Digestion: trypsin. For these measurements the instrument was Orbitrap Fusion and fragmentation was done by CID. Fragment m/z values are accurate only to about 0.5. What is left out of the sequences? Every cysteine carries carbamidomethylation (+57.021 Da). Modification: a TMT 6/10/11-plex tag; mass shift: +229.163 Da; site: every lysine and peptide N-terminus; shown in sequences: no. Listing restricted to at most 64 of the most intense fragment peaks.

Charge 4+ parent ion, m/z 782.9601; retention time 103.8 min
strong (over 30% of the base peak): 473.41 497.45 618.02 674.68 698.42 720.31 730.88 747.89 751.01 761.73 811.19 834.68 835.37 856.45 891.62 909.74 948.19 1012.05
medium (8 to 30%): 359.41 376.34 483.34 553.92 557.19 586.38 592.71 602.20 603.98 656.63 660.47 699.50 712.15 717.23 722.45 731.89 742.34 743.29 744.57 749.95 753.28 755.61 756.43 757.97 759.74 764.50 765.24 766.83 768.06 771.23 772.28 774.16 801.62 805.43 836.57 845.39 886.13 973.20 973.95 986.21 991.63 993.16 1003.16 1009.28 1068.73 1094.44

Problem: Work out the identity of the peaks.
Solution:
376.34,y1
473.41,y2
698.42,y4
656.63,y8 2+
835.37,y11 2+
891.62,y12 2+
948.19,y13 2+
1012.05,y14 2+
1068.73,y15 2+
856.45,b5
497.45,b6 2+
553.92,b7 2+
618.02,b8 2+
674.68,b9 2+
730.88,b10 2+
845.39,b12 2+
909.74,b13 2+
1009.28,b15 2+
811.19,b17 3+
557.19,y11 3+ or y6 2+
699.50,y4 M+1

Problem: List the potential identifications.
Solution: QQEQLHLQLLTQQQAGKPQPK, probability 0.99

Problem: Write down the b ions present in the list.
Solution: b5, b6, b7, b8, b9, b10, b12, b13, b15 and b17.

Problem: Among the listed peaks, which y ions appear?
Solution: y1, y2, y4, y8, y11, y12, y13, y14 and y15.

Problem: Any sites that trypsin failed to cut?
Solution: No missed cleavages.